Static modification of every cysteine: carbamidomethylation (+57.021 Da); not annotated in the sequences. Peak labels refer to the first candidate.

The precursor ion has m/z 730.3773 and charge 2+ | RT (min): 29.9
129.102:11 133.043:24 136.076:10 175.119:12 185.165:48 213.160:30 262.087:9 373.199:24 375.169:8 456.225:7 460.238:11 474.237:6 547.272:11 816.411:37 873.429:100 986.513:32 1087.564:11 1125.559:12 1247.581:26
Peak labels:
ion	m/z
y4	460.238
y5	547.272
y8	816.411
y9	873.429
y10	986.513
y12	1247.581
b2	213.160
b4	474.237
y1-H2O	129.102
b4-H2O	456.225
a2	185.165
int. CT	262.087
int. CTL	375.169
immonium C(cam)	133.043
Matches:
  IVCTLGPATSSPEK | 0.99
Mods: only the fixed ones; Theoretical neutral mass: 1458.7388 Da; Precursor mass error: +0.8 ppm; Share of listed intensity explained: 84%; Bond coverage: 6 of 13; Residues whose order the peaks leave open: I1-V2, C3-T4, P7-T9, S11-K14

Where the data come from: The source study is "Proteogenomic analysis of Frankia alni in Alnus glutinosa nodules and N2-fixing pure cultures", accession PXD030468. Organism: Frankia alni. Recorded for this sample: strain: ACN14a. Proteins were subjected to digestion with trypsin. Mass spectrometer used: Q Exactive HF.